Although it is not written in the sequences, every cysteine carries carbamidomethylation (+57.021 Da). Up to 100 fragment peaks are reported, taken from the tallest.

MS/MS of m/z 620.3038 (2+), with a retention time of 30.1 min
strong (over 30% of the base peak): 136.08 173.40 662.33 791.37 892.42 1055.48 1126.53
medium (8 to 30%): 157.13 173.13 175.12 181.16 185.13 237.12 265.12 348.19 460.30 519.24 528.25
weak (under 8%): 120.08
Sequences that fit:
  LAYTEDSVWR 99%
PTMs: none; Calculated monoisotopic mass: 1238.5932 Da; Share of listed intensity explained: 83%; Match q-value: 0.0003; Source protein: SnoaL-like domain protein (FEAC_10700, A0A0D8FV33); Residues: 37-46; Measured neutral mass: 1238.593 Da; Order not shown by the fragments: D6-W9
Explained peaks: imm. Y (136.08), a2+ (157.13), y1+ (175.12), b2+ (185.13), YT-CO internal (237.12), YT internal (265.12), b3+ (348.19), y8-H2O++ (519.24), y8++ (528.25), y5+ (662.33), y6+ (791.37), y7+ (892.42), y8+ (1055.48), y9+ (1126.53)

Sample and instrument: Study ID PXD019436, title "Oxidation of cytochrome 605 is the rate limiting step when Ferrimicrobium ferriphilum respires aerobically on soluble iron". Taxon: Ferrimicrobium acidiphilum DSM 19497. The sample: run type: fraction series; strain: DSM 19497; material: cells; fraction: basic reverse phase fraction 08. The proteins had been digested by trypsin. How were the spectra acquired? On Orbitrap Fusion, using HCD.